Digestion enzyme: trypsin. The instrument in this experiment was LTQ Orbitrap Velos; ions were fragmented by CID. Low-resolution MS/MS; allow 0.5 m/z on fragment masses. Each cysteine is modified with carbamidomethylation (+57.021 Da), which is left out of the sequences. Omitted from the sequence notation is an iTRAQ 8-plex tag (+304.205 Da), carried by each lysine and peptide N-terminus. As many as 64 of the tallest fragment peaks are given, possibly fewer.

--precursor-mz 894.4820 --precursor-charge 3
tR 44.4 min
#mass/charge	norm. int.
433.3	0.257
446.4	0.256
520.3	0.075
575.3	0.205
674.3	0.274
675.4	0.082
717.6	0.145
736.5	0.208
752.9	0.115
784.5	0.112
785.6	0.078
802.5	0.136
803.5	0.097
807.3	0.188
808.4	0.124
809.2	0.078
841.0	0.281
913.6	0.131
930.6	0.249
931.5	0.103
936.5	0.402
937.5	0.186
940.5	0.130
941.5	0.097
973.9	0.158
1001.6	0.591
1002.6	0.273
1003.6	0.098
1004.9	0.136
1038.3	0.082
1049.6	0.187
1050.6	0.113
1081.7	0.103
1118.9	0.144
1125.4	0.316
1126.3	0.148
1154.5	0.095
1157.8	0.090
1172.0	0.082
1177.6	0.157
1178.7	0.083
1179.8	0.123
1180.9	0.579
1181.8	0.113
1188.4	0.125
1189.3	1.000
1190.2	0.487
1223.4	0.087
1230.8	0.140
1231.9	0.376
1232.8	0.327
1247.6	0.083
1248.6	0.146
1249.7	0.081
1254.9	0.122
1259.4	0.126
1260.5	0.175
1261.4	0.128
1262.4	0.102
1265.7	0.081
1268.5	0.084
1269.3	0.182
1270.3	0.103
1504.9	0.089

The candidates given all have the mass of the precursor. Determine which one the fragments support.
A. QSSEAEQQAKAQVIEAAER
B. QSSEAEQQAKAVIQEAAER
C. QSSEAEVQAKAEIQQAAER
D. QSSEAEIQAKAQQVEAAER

Best fit: D

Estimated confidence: 0.99
Matched peaks: 433.3 is b1 | 446.4 is y4 | 520.3 is b2 | 575.3 is y5 | 674.3 is y6 | 675.4 is y6 isotope | 717.6 is y10 2+ | 736.5 is b4 | 752.9 is y11 2+ | 784.5 is y7-H2O | 802.5 is y7 | 807.3 is b5 | 808.4 is b5 isotope | 841.0 is b10 2+ | 913.6 is y8-NH3 | 930.6 is y8 | 931.5 is y8 isotope | 936.5 is b6 | 937.5 is b6 isotope | 940.5 is b12 2+ | 973.9 is y15 2+ | 1001.6 is y9 | 1002.6 is y9 isotope | 1004.9 is b13 2+ | 1038.3 is y16 2+ | 1049.6 is b7 | 1050.6 is b7 isotope | 1081.7 is y17 2+ | 1118.9 is b15 2+ | 1125.4 is y18 2+ | 1154.5 is b16 2+ | 1177.6 is b8 | 1178.7 is b8 isotope | 1180.9 is b17-H2O 2+ | 1189.3 is b17 2+ | 1248.6 is b9 | 1249.7 is b9 isotope | 1504.9 is y11